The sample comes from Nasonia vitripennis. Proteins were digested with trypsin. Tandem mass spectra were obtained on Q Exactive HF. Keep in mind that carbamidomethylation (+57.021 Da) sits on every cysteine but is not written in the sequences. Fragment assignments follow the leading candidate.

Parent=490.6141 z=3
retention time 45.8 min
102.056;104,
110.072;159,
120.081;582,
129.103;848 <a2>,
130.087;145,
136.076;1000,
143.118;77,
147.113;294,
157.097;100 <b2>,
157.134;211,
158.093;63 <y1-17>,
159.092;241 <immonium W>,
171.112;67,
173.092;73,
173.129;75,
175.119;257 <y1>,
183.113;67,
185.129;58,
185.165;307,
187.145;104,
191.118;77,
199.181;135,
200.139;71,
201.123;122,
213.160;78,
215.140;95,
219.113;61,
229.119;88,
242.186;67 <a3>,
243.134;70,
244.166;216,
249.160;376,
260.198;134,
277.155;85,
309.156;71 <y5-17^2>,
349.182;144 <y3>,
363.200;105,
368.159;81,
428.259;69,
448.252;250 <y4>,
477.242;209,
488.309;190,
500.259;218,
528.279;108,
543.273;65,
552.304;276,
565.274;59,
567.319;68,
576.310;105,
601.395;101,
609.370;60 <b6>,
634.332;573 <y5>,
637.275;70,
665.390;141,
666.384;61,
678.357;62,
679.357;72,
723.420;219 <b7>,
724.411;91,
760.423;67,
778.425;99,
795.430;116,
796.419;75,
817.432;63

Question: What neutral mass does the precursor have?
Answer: Mass (neutral) 1468.820 Da, computed as (m/z − 1.00728) × 3.

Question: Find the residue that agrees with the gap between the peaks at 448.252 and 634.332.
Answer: For a gap of 186.080, the match is tryptophan (W), with residue mass 186.079.

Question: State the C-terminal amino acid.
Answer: R, that is, arginine.

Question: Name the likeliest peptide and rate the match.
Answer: GVIKPNNIWVSSR (0.99)